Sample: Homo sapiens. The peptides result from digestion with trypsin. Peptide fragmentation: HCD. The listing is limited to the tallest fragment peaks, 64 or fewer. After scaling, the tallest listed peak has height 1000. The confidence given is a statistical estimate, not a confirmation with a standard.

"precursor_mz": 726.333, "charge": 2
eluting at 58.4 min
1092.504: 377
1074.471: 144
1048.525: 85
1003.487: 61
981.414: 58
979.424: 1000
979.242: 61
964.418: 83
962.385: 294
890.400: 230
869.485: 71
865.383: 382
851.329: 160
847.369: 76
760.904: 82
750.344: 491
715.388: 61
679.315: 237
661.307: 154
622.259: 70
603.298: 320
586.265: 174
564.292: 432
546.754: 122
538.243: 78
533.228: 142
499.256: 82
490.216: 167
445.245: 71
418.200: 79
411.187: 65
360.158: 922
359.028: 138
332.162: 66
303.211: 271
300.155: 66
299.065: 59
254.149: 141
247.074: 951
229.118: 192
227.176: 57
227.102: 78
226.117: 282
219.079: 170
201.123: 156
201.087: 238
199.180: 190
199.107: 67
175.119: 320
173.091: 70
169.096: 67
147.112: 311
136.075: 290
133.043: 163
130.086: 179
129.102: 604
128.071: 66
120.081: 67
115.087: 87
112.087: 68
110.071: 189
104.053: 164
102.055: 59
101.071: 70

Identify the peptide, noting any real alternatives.
MDLLNDADTC[Carbamidomethyl]RK
Conf.: almost certain, 99%

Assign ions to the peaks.
y1 (147.112), y2 (303.211), y4 (564.292), y5 (679.315), y6 (750.344), y7 (865.383), y8 (979.424), y8++ (490.216), y9 (1092.504), y9++ (546.754), y10++ (603.298), b2 (247.074), b3 (360.158), y1-H2O (129.102), y1-NH3 (130.086), y5-H2O (661.307), y7-H2O (847.369), y8-NH3 (962.385), y9-NH3++ (538.243), a2 (219.079), a3 (332.162), internal LL-CO (199.180), internal DL-CO (201.123), internal LL (227.176), internal DL (229.118), imm. M (104.053), imm. R-NH3 (112.087), imm. C(cam) (133.043)